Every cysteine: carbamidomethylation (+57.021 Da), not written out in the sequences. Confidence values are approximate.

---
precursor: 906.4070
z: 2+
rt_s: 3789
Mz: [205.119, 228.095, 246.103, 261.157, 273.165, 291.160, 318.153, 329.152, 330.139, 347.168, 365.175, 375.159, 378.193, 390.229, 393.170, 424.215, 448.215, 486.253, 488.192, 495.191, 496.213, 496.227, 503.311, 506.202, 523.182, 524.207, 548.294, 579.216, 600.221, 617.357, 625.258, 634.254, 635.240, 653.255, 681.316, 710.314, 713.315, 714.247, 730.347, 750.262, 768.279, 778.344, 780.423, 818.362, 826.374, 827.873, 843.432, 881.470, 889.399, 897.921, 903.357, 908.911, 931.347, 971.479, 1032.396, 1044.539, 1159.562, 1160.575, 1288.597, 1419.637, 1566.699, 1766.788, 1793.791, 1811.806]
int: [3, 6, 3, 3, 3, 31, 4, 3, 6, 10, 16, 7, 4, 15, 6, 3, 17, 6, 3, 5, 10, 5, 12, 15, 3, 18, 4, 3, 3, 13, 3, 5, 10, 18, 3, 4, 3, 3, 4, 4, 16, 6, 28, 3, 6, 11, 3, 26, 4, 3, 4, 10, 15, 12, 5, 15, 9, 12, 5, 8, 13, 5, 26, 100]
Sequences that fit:
1) GTSFMEDYTYNLVSGK, 99%
Elemental formula: C80H118N18O28S | Monoisotopic mass: 1810.8084 Da | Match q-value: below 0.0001 | Measured neutral mass: 1810.799 Da
Assignments: 291.160 [y3 +SGK] | 390.229 [y4 +V] | 503.311 [y5 +L] | 617.357 [y6 +N] | 780.423 [y7 +Y] | 881.470 [y8 +T] | 1044.539 [y9 +Y] | 1159.562 [y10 +D] | 1288.597 [y11 +E] | 1419.637 [y12 +M] | 710.314 [y12^2+] | 1566.699 [y13 +F] | 246.103 [b3 +GTS] | 393.170 [b4 +F] | 524.207 [b5 +M] | 653.255 [b6 +E] | 768.279 [b7 +D] | 931.347 [b8 +Y] | 1032.396 [b9 +T] | 818.362 [y14-18^2+] | 228.095 [b3-18] | 375.159 [b4-18] | 506.202 [b5-18] | 635.240 [b6-18] | 750.262 [b7-18] | 625.258 [a6] | 1811.806 [parent] | 495.191 [internal-SFME] | 523.182 [internal-FMED]

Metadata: The peptides come from proteins digested with trypsin.